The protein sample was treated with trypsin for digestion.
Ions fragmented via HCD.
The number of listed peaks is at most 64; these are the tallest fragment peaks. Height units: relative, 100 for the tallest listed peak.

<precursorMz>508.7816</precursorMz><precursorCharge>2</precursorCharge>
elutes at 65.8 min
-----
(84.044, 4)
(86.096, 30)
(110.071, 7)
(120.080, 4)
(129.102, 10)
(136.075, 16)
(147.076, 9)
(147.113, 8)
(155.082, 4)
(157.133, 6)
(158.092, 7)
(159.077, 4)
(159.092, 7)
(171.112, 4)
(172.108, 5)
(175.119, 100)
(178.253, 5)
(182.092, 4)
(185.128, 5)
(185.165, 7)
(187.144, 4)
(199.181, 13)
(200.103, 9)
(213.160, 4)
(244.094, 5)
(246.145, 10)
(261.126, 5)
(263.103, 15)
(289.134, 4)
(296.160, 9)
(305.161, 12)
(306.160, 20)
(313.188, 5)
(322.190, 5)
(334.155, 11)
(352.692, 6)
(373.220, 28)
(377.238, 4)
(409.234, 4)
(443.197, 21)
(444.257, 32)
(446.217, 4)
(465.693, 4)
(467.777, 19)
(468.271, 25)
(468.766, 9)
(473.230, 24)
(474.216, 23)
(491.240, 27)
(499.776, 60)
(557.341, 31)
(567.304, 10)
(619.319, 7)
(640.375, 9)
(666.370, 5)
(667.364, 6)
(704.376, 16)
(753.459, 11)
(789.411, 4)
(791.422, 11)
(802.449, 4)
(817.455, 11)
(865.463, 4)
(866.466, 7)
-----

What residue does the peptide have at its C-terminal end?
Arginine (R).

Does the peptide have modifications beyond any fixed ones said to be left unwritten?
Yes - oxidation on M4.

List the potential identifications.
QALM(+15.99)LAPTR
Confidence: 99%

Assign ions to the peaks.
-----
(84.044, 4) [Imm-Q-NH3]
(86.096, 30) [Imm-L/I]
(110.071, 7) [?]
(120.080, 4) [?]
(129.102, 10) [?]
(136.075, 16) [?]
(147.076, 9) [?]
(147.113, 8) [?]
(155.082, 4) [?]
(157.133, 6) [int. AL-CO]
(158.092, 7) [y1-NH3]
(159.077, 4) [?]
(159.092, 7) [?]
(171.112, 4) [?]
(172.108, 5) [a2]
(175.119, 100) [y1]
(178.253, 5) [?]
(182.092, 4) [b2-H2O]
(185.128, 5) [int. AL]
(185.165, 7) [?]
(187.144, 4) [?]
(199.181, 13) [?]
(200.103, 9) [b2]
(213.160, 4) [?]
(244.094, 5) [?]
(246.145, 10) [?]
(261.126, 5) [int. LM(+15.99)]
(263.103, 15) [?]
(289.134, 4) [?]
(296.160, 9) [b3-NH3]
(305.161, 12) [?]
(306.160, 20) [?]
(313.188, 5) [b3]
(322.190, 5) [?]
(334.155, 11) [?]
(352.692, 6) [y6 2+]
(373.220, 28) [y3]
(377.238, 4) [y7-CH4SO 2+]
(409.234, 4) [y7 2+]
(443.197, 21) [b4-NH3]
(444.257, 32) [y4]
(446.217, 4) [?]
(465.693, 4) [?]
(467.777, 19) [?]
(468.271, 25) [?]
(468.766, 9) [?]
(473.230, 24) [?]
(474.216, 23) [?]
(491.240, 27) [?]
(499.776, 60) [precursor-H2O 2+]
(557.341, 31) [y5]
(567.304, 10) [?]
(619.319, 7) [?]
(640.375, 9) [y6-CH4SO]
(666.370, 5) [?]
(667.364, 6) [?]
(704.376, 16) [y6]
(753.459, 11) [y7-CH4SO]
(789.411, 4) [?]
(791.422, 11) [?]
(802.449, 4) [?]
(817.455, 11) [y7]
(865.463, 4) [?]
(866.466, 7) [?]
-----

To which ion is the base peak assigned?
m/z: 175.119 | Ion: y1 | Description: the last residue (R), charge 1+

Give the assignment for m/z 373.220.
Ion: y3. m/z: 373.220. Corresponds to the last 3 residues (PTR), charge 1+.

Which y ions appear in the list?
y1, y3, y4, y5, y6 and y7.